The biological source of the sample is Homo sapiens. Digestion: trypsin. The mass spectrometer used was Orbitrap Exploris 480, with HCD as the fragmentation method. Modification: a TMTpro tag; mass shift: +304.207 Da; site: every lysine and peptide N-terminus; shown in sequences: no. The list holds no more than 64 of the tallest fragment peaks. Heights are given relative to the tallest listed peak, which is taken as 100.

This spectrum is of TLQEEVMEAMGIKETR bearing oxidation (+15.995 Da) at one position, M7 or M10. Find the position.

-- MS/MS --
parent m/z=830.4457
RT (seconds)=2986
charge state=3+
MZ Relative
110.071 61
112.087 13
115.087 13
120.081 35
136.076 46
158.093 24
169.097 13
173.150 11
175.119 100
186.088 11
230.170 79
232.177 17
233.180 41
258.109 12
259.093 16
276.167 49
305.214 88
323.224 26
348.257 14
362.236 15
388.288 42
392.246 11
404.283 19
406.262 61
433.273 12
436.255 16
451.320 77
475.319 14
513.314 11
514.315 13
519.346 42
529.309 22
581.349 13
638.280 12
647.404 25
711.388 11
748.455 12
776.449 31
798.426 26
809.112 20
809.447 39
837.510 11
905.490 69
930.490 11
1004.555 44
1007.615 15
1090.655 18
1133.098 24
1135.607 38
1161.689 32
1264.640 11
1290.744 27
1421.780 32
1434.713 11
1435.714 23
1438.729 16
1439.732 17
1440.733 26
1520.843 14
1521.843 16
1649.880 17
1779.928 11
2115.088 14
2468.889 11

Looking at b7 at 1135.607 and b8 at 1264.640, the match is with M10, not with M7. The position is M10, as in TLQEEVMEAM[Oxidation]GIKETR.

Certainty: very likely
Ions assigned: 175.119 (y1) | 276.167 (y2) | 837.510 (y4) | 1007.615 (y6) | 406.262 (b1) | 519.346 (b2) | 647.404 (b3) | 776.449 (b4) | 905.490 (b5) | 1004.555 (b6) | 1135.607 (b7) | 1264.640 (b8) | 158.093 (y1-NH3) | 1090.655 (y7-CH4SO) | 1161.689 (y8-CH4SO) | 1421.780 (y10-CH4SO) | 1520.843 (y11-CH4SO) | 1649.880 (y12-CH4SO) | 748.455 (a4) | 809.112 (prec-CH4SO+++) | 112.087 (Imm-R-NH3) | 305.214 (whole tag) | 809.447 (prec-CH4SO+++ 13C) | 1521.843 (y11-CH4SO 13C)